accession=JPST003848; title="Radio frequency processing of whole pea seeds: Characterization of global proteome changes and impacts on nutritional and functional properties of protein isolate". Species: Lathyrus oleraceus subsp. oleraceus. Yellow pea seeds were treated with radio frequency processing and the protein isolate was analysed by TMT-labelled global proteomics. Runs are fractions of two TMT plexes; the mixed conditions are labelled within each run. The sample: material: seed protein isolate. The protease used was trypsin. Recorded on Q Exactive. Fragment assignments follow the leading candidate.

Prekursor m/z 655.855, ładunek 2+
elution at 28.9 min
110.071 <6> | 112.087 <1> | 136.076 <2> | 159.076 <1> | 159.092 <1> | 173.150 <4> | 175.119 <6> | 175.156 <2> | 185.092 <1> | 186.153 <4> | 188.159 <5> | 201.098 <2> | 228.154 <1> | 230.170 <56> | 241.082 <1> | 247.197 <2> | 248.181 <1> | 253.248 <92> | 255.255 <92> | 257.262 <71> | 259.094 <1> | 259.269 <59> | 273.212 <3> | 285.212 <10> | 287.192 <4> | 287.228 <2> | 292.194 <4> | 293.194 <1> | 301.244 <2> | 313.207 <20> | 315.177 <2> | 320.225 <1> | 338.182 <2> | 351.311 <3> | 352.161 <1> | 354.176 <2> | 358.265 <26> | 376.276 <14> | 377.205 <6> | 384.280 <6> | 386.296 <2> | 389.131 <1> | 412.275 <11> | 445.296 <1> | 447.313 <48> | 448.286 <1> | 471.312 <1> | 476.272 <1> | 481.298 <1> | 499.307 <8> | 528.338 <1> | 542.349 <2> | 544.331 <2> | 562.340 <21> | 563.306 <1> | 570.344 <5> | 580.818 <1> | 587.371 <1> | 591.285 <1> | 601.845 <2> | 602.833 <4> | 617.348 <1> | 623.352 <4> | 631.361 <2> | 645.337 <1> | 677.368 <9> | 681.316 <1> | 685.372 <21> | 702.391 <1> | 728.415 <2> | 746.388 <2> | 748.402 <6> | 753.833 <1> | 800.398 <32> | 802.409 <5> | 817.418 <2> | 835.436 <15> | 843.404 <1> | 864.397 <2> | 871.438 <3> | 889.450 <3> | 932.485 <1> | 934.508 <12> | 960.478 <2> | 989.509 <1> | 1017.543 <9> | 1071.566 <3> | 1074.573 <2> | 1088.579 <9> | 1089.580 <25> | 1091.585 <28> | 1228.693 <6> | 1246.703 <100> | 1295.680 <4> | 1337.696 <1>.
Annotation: tag ion 230.170, y1-H2O 358.265, y1 376.276, b1 377.205, b2-CH4SO 412.275, y2 447.313, b2 476.272, b3-CH4SO 499.307, y3-H2O 544.331, y3 562.340, b3 563.306, b4-CH4SO 570.344, y4 677.368, b5-CH4SO 685.372, y5 748.402, b6-CH4SO 800.398, y6-H2O 817.418, y6 835.436, b6 864.397, b7-CH4SO 871.438, y7 934.508
Candidates, best first:
* [TMT6plex]-M[Oxidation]VSADDAK[TMT6plex], probability 90%
Modifications: a TMT 6/10/11-plex tag on the N-terminus, oxidation on M1 and a TMT 6/10/11-plex tag on K8; Chemical formula: C49[13C]8H97N11[15N]2O19S; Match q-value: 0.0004; Protein's organism: Pisum sativum; Measured neutral mass: 1309.695 Da; Order not fixed by the main ion series: none